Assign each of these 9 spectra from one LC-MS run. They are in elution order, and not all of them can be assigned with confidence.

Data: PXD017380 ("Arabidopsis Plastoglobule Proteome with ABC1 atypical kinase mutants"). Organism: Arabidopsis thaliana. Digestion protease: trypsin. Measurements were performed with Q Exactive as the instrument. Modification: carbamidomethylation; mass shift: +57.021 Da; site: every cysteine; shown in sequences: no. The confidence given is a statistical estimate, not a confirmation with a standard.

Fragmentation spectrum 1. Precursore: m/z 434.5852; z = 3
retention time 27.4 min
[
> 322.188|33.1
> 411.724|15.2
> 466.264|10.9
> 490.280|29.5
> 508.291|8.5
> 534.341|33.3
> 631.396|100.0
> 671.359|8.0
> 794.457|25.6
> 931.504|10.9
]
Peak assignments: [(322.188, "y2 +FR"), (534.341, "y4 +VL"), (631.396, "y5 +P"), (794.457, "y6 +Y"), (931.504, "y7 +H"), (466.264, "y7++"), (508.291, "b4"), (671.359, "b5 +Y"), (490.280, "b4-H2O")]
Proposed peptide: LEKHYPVLFR
Estimated probability: 99%

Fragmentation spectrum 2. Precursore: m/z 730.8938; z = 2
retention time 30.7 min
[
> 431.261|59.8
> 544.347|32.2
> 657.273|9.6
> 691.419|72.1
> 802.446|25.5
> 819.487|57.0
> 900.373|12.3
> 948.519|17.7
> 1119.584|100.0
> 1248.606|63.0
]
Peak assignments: [(802.446, "y6"), (1119.584, "y9 +TES"), (1248.606, "y10 +E")]
Proposed peptide: IVETESQVWTLR
Estimated probability: 75%
Could also be: another sequence or form, probability 25%

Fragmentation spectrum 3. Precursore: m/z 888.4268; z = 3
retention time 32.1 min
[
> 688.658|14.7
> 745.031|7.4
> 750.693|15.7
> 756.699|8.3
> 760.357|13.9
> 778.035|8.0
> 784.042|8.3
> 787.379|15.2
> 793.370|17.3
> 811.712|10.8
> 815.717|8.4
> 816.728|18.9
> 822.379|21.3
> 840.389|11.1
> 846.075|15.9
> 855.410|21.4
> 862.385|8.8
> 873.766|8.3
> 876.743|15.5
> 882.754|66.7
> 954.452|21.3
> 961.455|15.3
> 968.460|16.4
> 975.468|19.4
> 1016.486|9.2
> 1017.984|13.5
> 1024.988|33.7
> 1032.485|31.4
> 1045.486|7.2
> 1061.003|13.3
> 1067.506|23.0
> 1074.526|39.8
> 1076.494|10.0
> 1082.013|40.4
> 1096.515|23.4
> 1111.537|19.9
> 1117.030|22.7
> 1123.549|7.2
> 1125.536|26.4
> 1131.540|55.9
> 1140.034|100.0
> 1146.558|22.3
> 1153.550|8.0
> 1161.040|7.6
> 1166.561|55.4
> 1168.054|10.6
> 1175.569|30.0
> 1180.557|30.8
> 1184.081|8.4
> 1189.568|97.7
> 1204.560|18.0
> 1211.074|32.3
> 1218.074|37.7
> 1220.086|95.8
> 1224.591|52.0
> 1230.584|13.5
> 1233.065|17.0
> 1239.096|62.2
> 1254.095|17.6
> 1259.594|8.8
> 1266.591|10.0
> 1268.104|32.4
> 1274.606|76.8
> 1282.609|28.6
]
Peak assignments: none made
Proposed peptide: none found

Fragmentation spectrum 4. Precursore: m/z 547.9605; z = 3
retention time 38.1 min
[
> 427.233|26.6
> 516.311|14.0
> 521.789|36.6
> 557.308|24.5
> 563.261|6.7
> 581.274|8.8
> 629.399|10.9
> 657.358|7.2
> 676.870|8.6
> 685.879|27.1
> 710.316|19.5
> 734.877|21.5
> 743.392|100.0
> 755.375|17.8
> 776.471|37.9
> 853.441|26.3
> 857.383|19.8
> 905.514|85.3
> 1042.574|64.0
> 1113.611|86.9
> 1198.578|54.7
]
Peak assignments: none made
Proposed peptide: unknown

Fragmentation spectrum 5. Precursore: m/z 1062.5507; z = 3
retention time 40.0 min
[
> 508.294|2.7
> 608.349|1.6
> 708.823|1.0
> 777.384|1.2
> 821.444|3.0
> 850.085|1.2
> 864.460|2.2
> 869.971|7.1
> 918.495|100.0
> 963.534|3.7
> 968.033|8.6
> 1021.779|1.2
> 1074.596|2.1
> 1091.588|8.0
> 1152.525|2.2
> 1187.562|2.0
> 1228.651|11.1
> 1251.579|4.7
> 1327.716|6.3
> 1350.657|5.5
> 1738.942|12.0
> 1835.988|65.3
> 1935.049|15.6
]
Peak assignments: [(508.294, "y4"), (864.460, "y7 +NLE"), (963.534, "y8 +V"), (1091.588, "y9 +Q"), (1228.651, "y10 +H"), (1327.716, "y11 +V"), (821.444, "y15++"), (1738.942, "y16 +P"), (869.971, "y16++"), (1835.988, "y17 +P"), (918.495, "y17++"), (1935.049, "y18 +V"), (968.033, "y18++"), (1152.525, "b10"), (1251.579, "b11 +V"), (1350.657, "b12 +V")]
Proposed peptide: WGSTAFQNM[Oxidation]LVVPPGSGIVHQVNLEYLGR
Estimated probability: 90%

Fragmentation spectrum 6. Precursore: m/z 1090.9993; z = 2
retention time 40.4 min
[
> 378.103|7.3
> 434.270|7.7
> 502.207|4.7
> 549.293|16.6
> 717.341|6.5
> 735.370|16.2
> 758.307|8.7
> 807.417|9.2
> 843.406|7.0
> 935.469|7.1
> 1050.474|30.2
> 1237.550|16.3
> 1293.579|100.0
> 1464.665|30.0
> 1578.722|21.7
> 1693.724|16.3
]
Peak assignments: [(549.293, "y5"), (735.370, "y6 +W"), (1050.474, "y9 +DEA"), (1293.579, "y11 +GW"), (758.307, "b7-NH3")]
Proposed peptide: LLM[Oxidation]DDNGLGWDEAWDVTSK
Estimated probability: 60%
Could also be: another sequence or form, probability 40%

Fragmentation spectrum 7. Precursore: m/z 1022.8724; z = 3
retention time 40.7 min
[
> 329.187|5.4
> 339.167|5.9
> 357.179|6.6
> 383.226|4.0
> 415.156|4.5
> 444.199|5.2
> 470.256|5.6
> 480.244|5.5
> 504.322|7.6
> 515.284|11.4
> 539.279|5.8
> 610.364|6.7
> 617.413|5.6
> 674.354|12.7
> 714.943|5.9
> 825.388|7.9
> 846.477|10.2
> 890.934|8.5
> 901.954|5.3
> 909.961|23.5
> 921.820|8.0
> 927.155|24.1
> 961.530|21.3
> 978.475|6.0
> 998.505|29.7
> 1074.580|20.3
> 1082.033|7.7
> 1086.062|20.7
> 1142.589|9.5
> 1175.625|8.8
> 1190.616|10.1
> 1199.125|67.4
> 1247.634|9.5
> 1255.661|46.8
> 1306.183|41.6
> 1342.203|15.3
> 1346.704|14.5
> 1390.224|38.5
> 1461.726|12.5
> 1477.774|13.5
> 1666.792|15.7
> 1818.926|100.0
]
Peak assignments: none made
Proposed peptide: not identified

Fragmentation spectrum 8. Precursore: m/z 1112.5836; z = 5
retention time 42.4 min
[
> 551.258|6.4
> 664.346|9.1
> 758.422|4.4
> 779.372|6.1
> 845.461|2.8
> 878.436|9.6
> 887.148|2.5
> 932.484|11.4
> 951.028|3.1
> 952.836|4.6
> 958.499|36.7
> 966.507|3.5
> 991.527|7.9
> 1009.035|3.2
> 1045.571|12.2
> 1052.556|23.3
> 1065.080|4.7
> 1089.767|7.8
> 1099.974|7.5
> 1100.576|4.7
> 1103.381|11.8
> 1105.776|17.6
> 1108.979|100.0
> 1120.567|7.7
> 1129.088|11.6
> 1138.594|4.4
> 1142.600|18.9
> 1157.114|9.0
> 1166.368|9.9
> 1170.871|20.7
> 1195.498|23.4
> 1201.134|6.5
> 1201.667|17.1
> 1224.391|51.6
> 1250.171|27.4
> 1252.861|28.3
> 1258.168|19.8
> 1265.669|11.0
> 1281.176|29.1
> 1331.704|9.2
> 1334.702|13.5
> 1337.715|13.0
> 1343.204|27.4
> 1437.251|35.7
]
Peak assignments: none made
Proposed peptide: no peptide assigned

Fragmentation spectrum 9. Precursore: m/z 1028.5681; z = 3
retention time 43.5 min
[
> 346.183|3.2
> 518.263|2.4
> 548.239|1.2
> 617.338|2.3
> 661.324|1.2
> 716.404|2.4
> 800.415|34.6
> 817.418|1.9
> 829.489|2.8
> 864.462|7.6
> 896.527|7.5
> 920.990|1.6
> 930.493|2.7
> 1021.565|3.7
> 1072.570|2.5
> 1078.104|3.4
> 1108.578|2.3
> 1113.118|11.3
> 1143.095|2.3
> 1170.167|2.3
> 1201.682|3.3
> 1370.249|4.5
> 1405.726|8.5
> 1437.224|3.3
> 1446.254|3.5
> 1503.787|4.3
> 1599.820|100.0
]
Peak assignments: [(617.338, "y6"), (716.404, "y7 +V"), (829.489, "y8 +I"), (1072.570, "y11 +GAD"), (1405.726, "y14 +GEF"), (1599.820, "y16 +PP"), (800.415, "y16++"), (864.462, "y17++ +K"), (920.990, "y18++ +L"), (1113.118, "y22++"), (346.183, "b3 +VVM[Oxidation]"), (518.263, "b5 +AT"), (930.493, "b9")]
Proposed peptide: VVM[Oxidation]ATDLLALTVLKPPGEFGADIVVGSAQR
Estimated probability: 90%